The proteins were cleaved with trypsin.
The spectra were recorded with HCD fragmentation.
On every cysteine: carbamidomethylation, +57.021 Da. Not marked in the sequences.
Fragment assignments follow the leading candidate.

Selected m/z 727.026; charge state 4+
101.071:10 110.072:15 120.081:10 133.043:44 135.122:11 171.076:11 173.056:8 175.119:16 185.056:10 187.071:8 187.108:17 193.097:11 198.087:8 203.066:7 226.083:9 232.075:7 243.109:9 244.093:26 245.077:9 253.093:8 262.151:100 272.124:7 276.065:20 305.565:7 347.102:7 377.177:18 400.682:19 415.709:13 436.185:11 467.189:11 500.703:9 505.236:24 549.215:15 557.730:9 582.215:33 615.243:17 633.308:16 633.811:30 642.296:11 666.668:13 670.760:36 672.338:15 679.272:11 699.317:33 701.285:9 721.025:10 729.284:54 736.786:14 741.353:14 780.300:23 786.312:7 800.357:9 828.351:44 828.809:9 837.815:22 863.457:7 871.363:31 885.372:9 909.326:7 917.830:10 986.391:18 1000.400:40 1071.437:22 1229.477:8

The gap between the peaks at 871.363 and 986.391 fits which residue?
The gap comes to 115.028. The residue that fits is aspartate (D), residue mass 115.027.

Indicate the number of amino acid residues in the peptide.
It has 26 residues.

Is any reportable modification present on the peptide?
Nope.

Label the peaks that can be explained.
y1 +R 175.119 | y2 +S 262.151 | y3 +D 377.177 | y4 +Q 505.236 | y5 +H 642.296 | y6 +G 699.317 | y8 +GD 871.363 | y8++ 436.185 | y9 +D 986.391 | y10++ +Q 557.730 | y11 +D 1229.477 | y11++ 615.243 | y12++ +Q 679.272 | y13++ +D 736.786 | y14++ +S 780.300 | y15++ +D 837.815 | y16++ +C 917.830 | b4 467.189 | b5 +D 582.215 | b6 +F 729.284 | b7 +V 828.351 | b8 +G 885.372 | b9 +D 1000.400 | b9++ 500.703 | b10 +A 1071.437 | y10-NH3++ 549.215 | y12-NH3++ 670.760 | y15-H2O++ 828.809 | a2 187.108 | a6 701.285 | a7 800.357 | int GD 173.056 | int DS-H2O 185.056 | int DA 187.071 | int DS 203.066 | int AC 232.075 | int DQ 244.093 | int DH 253.093 | int VGD 272.124 | int CD 276.065 | int DAC 347.102 | immonium Q 101.071 | immonium H 110.072 | immonium F 120.081 | immonium C(cam) 133.043

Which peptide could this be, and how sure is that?
- DVDHDFVGDACDSDQDQDGDGHQDSR, 99%

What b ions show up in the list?
b4, b5, b6, b7, b8, b9 and b10.